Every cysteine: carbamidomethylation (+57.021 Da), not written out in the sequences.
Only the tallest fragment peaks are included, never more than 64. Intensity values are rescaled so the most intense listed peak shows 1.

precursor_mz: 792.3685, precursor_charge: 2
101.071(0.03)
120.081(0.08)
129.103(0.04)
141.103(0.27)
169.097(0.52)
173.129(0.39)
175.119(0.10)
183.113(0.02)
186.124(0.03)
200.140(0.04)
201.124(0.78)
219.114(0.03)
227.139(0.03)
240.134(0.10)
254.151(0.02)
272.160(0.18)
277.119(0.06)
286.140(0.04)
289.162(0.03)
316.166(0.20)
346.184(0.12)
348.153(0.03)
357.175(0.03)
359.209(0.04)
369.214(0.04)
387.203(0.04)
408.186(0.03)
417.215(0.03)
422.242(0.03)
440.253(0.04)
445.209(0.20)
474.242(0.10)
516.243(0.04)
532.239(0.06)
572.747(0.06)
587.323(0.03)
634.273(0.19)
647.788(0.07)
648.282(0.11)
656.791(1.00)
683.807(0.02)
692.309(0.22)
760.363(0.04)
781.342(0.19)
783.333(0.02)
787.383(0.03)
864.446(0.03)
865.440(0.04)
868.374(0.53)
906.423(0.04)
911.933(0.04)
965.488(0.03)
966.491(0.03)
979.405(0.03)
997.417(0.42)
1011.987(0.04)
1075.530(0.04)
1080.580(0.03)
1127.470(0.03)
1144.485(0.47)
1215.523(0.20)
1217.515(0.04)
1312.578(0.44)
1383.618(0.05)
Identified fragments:
y1 +R	175.119
y2 +N	289.162
y3 +G	346.184
y4 +Q	474.242
y5 +C	634.273
y6 +F	781.342
y7 +S	868.374
y8 +E	997.417
y9 +F	1144.485
y9²⁺	572.747
y10 +A	1215.523
y11 +P	1312.578
y11²⁺	656.791
y12 +A	1383.618
y12²⁺	692.309
b2 +SL	201.124
b3 +A	272.160
b4 +P	369.214
b5 +A	440.253
b6 +F	587.323
y8-H2O	979.405
y11-H2O²⁺	647.788
y11-NH3²⁺	648.282
b2-H2O	183.113
b3-H2O	254.151
b5-H2O	422.242
a2	173.129
AP-CO internal	141.103
AP internal	169.097
AF internal	219.114
APA internal	240.134
FE internal	277.119
PAF internal	316.166
AFE internal	348.153
APAF internal	387.203
PAFE internal	445.209
PAFES internal	532.239
Q immonium	101.071
F immonium	120.081
Best hit: SLAPAFESFCQGNR
Confidence: 99%
Modifications: only the fixed ones; Molecular formula: C68H102N20O22S; Calculated monoisotopic mass: 1582.7198 Da; Backbone bonds with an ion: 12 of 13; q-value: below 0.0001; Species: Mus musculus; Neutral mass: 1582.722 Da; Order not fixed by the main ion series: S1-L2

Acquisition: Sample origin: Mus musculus. The sample: genotype: wild type; health: healthy. Digestion protease: trypsin. Precursors were fragmented using HCD; instrument: Q Exactive HF-X.